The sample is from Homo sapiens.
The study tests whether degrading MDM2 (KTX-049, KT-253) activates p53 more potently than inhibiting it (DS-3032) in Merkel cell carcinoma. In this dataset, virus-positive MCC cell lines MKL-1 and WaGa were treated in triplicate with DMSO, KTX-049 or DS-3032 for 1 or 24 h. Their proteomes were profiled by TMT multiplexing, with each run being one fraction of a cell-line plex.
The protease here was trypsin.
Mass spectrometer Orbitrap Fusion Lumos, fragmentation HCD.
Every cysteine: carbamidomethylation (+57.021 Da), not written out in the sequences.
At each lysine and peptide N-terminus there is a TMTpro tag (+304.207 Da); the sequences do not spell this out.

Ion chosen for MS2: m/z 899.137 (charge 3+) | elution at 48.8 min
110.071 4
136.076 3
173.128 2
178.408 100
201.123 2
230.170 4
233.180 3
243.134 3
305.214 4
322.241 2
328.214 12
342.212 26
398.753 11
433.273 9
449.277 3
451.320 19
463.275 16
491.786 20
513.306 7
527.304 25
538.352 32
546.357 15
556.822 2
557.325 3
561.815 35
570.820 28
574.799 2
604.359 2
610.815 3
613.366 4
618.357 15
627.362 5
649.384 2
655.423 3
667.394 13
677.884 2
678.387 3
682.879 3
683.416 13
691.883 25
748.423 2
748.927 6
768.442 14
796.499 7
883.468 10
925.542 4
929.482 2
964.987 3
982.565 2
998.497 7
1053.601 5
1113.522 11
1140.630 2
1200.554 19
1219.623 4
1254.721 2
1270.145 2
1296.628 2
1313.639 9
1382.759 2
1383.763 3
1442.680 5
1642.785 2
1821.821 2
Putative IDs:
1. QLHLEGASLELSDDDTESK (99%)
Modified residues: only the fixed ones
Formula: C102[13C]14H189N25[15N]4O43
Theoretical neutral mass: 2694.3845 Da
Source protein: Myosin-10 (MYH10, P35580)
Residues: 1945-1963
Measured neutral mass: 2694.389 Da
Residues the ladder does not order: none
Peak assignments:
mz,ion
451.320,y1+
538.352,y2+
667.394,y3+
768.442,y4+
883.468,y5+
998.497,y6+
1113.522,y7+
1200.554,y8+
1313.639,y9+
1442.680,y10+
1642.785,y12+
433.273,b1+
546.357,b2+
683.416,b3+
342.212,b3++
796.499,b4+
398.753,b4++
925.542,b5+
463.275,b5++
982.565,b6+
491.786,b6++
1053.601,b7+
527.304,b7++
1140.630,b8+
570.820,b8++
627.362,b9++
1382.759,b10+
691.883,b10++
748.423,b11++
649.384,y3-H2O+
561.815,b8-H2O++
618.357,b9-H2O++
682.879,b10-H2O++
655.423,a3+
173.128,int. SL-CO
201.123,int. SL
243.134,int. LE
110.071,imm. H
305.214,intact tag
1383.763,b10+ 13C